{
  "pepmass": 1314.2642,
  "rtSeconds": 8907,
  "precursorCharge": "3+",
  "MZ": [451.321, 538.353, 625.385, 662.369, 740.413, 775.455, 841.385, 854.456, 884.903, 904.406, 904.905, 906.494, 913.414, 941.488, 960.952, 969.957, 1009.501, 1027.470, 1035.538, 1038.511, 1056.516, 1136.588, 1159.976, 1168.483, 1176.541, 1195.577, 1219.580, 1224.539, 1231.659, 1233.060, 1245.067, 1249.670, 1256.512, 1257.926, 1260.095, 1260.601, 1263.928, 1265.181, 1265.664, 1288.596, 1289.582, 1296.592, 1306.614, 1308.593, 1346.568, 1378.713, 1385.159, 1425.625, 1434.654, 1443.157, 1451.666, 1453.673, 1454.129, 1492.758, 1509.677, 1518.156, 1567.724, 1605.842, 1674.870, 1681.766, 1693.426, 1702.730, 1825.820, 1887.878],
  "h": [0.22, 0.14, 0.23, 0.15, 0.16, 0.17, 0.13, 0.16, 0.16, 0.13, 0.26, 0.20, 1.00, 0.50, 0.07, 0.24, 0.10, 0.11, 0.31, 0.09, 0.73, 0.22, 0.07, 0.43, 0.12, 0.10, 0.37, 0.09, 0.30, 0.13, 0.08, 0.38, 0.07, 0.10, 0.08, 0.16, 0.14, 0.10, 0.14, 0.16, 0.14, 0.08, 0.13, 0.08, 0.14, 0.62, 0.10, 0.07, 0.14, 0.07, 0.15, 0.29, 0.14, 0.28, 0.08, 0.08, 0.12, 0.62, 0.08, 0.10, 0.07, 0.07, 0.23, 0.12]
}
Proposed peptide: (+304.21)-EVELMETIENLS(+79.97)DDIGSNNFSYDSNDSSK(+304.21)
Estimated confidence: 85%
Alternative assignments: (+304.21)-EVELMETIENLSDDIGS(+79.97)NNFSYDSNDSSK(+304.21) - 15%
The site of the modification is ambiguous.
Modified residues: a TMTpro tag on the N-terminus, phosphorylation on S12 and a TMTpro tag on K29
Error: -0.9 ppm
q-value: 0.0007
Neutral mass: 3939.771 Da
Stretches of unproven order: E1-E3, S12-D13
Explained peaks (best match): {"y1": 451.321, "y2": 538.353, "y3": 625.385, "y4": 740.413, "y5": 854.456, "y6": 941.488, "y7": 1056.516, "y8": 1219.580, "y9": 1306.614, "y10": 1453.673, "y11": 1567.724, "y12": 1681.766, "y12(2+)": 841.385, "y13(2+)": 884.903, "y14": 1825.820, "y14(2+)": 913.414, "y15(2+)": 969.957, "y16(2+)": 1027.470, "y18(2+)": 1168.483, "y21(2+)": 1346.568, "y24(2+)": 1518.156, "b3": 662.369, "b4": 775.455, "b5": 906.494, "b6": 1035.538, "b7": 1136.588, "b8": 1249.670, "b9": 1378.713, "b10": 1492.758, "b11": 1605.842, "b13": 1887.878, "y7-H2O": 1038.511, "y9-H2O": 1288.596, "y9-NH3": 1289.582, "y14-H2O(2+)": 904.406, "y14-NH3(2+)": 904.905, "y15-H2O(2+)": 960.952, "y18-NH3(2+)": 1159.976, "y20-H3PO4(2+)": 1233.060, "b8-H2O": 1231.659, "b12-H3PO4": 1674.870, "parent-NH3(3+)": 1308.593}

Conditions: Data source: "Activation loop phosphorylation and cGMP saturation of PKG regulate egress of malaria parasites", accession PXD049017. Species sampled: Plasmodium falciparum 3D7. Sample details: strain: 3D7; material: schizonts; treatment: compound 2 for 2 h then washout for 15 min; extract: phosphopeptides (SMOAC TiO2 and Fe-NTA), high pH reversed-phase fraction; tmt mix: PKG-GFP control, pkg T695A and pkg T695E lines (rapamycin treated), 3 biological x 2 technical replicates; fraction: 4. Proteins were cut into peptides with trypsin. Instrument: Orbitrap Eclipse; fragmentation: CID.